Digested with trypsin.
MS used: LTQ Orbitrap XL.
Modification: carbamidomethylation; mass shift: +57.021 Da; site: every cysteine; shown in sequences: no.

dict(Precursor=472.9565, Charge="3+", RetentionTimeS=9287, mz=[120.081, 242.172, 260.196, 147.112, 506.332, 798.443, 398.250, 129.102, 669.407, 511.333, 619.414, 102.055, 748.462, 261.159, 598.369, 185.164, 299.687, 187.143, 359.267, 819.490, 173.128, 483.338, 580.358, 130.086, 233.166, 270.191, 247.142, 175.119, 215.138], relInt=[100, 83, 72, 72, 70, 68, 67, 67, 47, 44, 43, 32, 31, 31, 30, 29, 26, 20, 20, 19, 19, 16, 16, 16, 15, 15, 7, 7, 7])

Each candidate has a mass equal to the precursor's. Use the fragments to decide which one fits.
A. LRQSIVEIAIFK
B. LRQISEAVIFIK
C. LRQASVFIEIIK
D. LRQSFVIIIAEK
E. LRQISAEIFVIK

LRQISAEIFVIK, listed as E.

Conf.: 99%
Fragment matches: 102.055 (Imm-E) | 120.081 (Imm-F) | 129.102 (y1-H2O) | 130.086 (y1-NH3) | 147.112 (y1) | 233.166 (int. IF-CO) | 247.142 (int. FV) | 260.196 (y2) | 261.159 (int. IF) | 270.191 (b2) | 299.687 (b5 2+) | 359.267 (y3) | 398.250 (b3) | 483.338 (a4) | 506.332 (y4) | 511.333 (b4) | 580.358 (b5-H2O) | 598.369 (b5) | 619.414 (y5) | 669.407 (b6) | 748.462 (y6) | 798.443 (b7) | 819.490 (y7)